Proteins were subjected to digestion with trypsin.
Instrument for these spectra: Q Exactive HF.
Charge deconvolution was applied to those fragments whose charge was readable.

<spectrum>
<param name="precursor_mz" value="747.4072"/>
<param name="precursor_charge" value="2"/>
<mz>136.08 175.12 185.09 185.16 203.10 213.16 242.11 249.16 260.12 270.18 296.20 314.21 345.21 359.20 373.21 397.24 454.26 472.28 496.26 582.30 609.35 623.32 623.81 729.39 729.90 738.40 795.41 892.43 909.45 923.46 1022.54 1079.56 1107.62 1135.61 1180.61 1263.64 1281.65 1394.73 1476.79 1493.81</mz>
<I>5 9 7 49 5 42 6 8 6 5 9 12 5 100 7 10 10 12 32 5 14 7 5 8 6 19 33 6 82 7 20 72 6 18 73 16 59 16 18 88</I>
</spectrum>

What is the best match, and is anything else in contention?
#1 VLTTGINGELHPSR (0.99)

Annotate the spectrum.
m/z 359.20: y3
m/z 1493.81: p
m/z 909.45: y8
m/z 1180.61: y11
m/z 1079.56: y10
m/z 1281.65: y12
m/z 185.16: a2
m/z 213.16: b2
m/z 795.41: y7
m/z 496.26: y4
m/z 1022.54: y9
m/z 1135.61: b11
m/z 1263.64: y12-H2O
m/z 1394.73: y13
m/z 609.35: y5
m/z 472.28: b5
m/z 314.21: b3
m/z 397.24: b4-H2O
m/z 454.26: b5-H2O
m/z 296.20: b3-H2O
m/z 175.12: y1
m/z 185.09: int(PS)
m/z 373.21: int(LTTG)
m/z 260.12: int(TTG)
m/z 1107.62: a11
m/z 892.43: y8-NH3
m/z 242.11: int(TTG-H2O)
m/z 203.10: int(TT)
m/z 582.30: y11-NH3++

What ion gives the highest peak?
m/z 359.20 is y3: the last 3 residues (PSR), charge 1+.

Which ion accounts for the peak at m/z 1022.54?
m/z 1022.54 corresponds to y9, i.e. the last 9 residues (INGELHPSR), charge 1+.